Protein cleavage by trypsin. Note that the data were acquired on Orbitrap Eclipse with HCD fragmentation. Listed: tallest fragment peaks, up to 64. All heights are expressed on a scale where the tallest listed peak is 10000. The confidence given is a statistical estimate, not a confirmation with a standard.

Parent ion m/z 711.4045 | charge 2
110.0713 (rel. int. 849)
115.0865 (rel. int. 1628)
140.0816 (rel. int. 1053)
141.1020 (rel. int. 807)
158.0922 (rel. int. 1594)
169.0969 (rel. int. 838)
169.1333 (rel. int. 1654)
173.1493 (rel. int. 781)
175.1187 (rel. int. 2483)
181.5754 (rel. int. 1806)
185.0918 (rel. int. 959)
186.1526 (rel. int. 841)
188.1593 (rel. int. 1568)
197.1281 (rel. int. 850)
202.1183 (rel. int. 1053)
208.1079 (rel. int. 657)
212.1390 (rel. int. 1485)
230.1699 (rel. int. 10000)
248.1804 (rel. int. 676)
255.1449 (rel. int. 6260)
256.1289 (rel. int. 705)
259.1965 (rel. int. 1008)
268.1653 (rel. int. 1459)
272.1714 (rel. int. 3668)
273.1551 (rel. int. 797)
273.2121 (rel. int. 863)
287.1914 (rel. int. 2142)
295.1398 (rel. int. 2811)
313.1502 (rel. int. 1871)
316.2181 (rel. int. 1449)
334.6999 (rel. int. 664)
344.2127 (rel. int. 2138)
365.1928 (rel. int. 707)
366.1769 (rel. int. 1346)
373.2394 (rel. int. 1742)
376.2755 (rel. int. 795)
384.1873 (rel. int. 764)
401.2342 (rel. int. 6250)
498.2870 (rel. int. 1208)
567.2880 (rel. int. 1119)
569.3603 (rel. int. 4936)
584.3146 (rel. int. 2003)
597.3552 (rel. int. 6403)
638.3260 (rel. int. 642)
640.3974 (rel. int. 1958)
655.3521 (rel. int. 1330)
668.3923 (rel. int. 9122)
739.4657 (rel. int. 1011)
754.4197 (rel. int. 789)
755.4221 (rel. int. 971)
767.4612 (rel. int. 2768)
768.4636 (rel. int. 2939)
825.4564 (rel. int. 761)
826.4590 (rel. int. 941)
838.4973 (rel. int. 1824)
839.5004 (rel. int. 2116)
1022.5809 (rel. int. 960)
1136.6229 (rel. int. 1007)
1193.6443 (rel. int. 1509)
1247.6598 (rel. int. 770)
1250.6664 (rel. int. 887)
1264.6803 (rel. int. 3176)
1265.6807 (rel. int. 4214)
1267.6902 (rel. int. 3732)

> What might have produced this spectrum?
(+229.16)-GGGPVAVAPSQPR
Match confidence: high
Next best: none found

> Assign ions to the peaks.
141.1020 internal-AP-CO, 158.0922 y1-NH3, 169.0969 internal-AP, 169.1333 internal-PV-CO, 175.1187 y1, 185.0918 internal-PS, 197.1281 internal-PV, 230.1699 whole tag, 255.1449 y2-NH3, 256.1289 internal-APS, 259.1965 a1, 268.1653 internal-PVA, 272.1714 y2, 287.1914 b1, 295.1398 internal-PSQ-H2O, 313.1502 internal-PSQ, 316.2181 a2, 344.2127 b2, 373.2394 a3, 384.1873 internal-APSQ, 401.2342 b3, 498.2870 b4, 567.2880 y5-NH3, 569.3603 a5, 584.3146 y5, 597.3552 b5, 638.3260 y6-NH3, 640.3974 a6, 655.3521 y6, 668.3923 b6, 739.4657 a7, 754.4197 y7, 767.4612 b7, 825.4564 y8, 838.4973 b8, 1022.5809 b10

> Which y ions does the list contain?
y1, y2, y5, y6, y7 and y8.

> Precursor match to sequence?
m/z (calc) = 711.4068; error = -3.2 ppm.

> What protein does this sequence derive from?
Phospholipid phosphatase-related protein type 3 (Plppr3, Q7TPB0), residues 524 to 536.

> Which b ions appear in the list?
b1, b2, b3, b4, b5, b6, b7, b8 and b10.